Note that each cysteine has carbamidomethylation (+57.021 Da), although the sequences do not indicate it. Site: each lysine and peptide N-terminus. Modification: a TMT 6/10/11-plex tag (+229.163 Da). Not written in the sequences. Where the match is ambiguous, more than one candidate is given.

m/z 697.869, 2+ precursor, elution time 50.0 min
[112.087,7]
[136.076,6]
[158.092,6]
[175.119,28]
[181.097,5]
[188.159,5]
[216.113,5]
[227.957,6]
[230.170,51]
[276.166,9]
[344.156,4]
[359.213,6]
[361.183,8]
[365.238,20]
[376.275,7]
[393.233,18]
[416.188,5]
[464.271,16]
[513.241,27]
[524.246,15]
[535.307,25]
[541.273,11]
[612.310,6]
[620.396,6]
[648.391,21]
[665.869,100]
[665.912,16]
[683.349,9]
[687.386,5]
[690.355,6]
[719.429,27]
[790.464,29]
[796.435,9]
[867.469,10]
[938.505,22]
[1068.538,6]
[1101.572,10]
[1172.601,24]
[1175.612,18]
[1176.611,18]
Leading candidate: YAALAAPM[Oxidation]GER, almost certain
Modified residues: oxidation on M8; Intensity explained: 70%; Source protein: Spectrin alpha chain (alpha-Spec, P13395); Organism: Drosophila melanogaster; Observed mass: 1393.723 Da; Order taken from the database: P7-M8, G9-E10
Interpreted peaks: y1 (175.119), y3 (361.183), b1 (393.233), b2 (464.271), b3 (535.307), b4 (648.391), b5 (719.429), b6 (790.464), y1-NH3 (158.092), y3-NH3 (344.156), y5-CH4SO (541.273), y6-CH4SO (612.310), y7-CH4SO (683.349), y8-CH4SO (796.435), y9-CH4SO (867.469), y10-CH4SO (938.505), a1 (365.238), a4 (620.396), parent-CH4SO++ (665.869), imm. R-NH3 (112.087), imm. Y (136.076), tag ion (230.170)

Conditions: Source organism: Drosophila melanogaster. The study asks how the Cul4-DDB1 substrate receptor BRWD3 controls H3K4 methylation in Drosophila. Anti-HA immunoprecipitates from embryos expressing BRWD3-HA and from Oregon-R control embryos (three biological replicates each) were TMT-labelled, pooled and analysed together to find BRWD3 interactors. Recorded for this sample: material: embryos; time: 18-24 h after egg laying; extract: anti-HA immunoprecipitation; mixed conditions: BRWD3-HA IP and Oregon-R control IP, 3 replicates each. The proteins were cleaved with trypsin. Setup: Orbitrap Fusion, HCD.